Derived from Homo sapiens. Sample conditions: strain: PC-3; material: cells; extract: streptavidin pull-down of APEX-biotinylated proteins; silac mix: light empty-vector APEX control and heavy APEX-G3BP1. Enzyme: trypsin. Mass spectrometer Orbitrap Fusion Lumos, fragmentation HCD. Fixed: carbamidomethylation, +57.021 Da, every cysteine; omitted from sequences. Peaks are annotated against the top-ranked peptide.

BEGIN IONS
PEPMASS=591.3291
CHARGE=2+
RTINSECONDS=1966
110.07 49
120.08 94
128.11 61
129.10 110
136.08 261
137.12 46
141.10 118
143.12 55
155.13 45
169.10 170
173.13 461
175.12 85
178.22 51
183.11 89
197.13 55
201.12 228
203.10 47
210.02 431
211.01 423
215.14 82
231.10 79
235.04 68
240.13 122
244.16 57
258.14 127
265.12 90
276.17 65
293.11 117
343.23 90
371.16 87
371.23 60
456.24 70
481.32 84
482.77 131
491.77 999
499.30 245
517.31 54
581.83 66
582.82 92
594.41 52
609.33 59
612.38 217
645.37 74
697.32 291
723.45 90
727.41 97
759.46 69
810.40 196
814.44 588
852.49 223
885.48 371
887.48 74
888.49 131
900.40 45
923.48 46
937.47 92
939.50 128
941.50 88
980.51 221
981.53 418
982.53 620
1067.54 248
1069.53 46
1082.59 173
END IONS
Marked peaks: 173.13 -> a2, 981.53 -> y8, 201.12 -> b2, 852.49 -> y7, 1082.59 -> y9, 482.77 -> y8-NH3^2+, 582.82 -> p-NH3^2+, 723.45 -> y6, 183.11 -> b2-H2O, 481.32 -> y4, 456.24 -> int EINV, 594.41 -> y5, 137.12 -> y1-H2O, 155.13 -> y1
Candidate: VTEEEINVLK(+8)
Match confidence: near certain
Chemical formula: C45[13C]6H88N10[15N]2O19
Calculated mass: 1180.6431 Da
Explained intensity: 21%
Bond coverage: 7 of 9
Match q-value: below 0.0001
From protein: Ankycorbin (RAI14, Q9P0K7)
Taxon: Homo sapiens
Measured neutral mass: 1180.644 Da